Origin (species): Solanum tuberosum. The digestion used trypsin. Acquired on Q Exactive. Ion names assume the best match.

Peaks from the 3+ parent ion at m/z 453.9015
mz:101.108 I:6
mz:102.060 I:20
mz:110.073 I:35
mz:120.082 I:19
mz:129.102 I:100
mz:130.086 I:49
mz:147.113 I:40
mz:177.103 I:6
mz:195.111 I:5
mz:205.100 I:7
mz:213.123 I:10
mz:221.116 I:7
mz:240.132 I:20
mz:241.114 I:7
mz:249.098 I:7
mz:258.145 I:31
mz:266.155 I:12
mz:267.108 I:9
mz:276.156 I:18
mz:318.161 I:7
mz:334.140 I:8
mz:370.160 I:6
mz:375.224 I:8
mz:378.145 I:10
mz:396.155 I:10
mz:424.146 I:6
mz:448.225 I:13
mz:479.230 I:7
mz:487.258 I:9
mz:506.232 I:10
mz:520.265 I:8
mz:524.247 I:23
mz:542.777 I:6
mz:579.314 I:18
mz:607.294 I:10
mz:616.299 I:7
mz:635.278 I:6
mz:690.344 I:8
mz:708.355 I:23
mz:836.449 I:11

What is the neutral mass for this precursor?
Computed: 1358.683 Da. Method: (m/z − 1.00728) × 3.

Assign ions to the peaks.
m/z 147.113: y1 +K
m/z 276.156: y2 +E
m/z 375.224: y3 +V
m/z 579.314: y5 +GF
m/z 708.355: y6 +E
m/z 836.449: y7 +K
m/z 487.258: y8++ +H
m/z 616.299: y10++ +EE
m/z 258.145: b2 +KE
m/z 524.247: b4 +EH
m/z 542.777: b9++
m/z 607.294: b10++ +E
m/z 129.102: y1-H2O
m/z 130.086: y1-NH3
m/z 690.344: y6-H2O
m/z 240.132: b2-H2O
m/z 241.114: b2-NH3
m/z 370.160: b3-NH3
m/z 506.232: b4-H2O
m/z 318.161: b5-NH3++
m/z 101.108: a1
m/z 448.225: p-NH3+++
m/z 249.098: int EH-H2O
m/z 267.108: int EH
m/z 334.140: int EGF
m/z 110.073: imm H
m/z 120.082: imm F

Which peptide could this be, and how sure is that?
KEEHKEGFVEK - very strong, 99%

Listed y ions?
y1, y2, y3, y5, y6, y7, y8 and y10.

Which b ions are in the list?
b2, b4, b9 and b10.

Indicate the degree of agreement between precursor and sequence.
Calculation gives m/z 453.9016, hence an error of -0.3 ppm.

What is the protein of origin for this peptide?
Dehydrin 13 (KY290_025564, A0ABQ7UTX8), residues 35 to 45.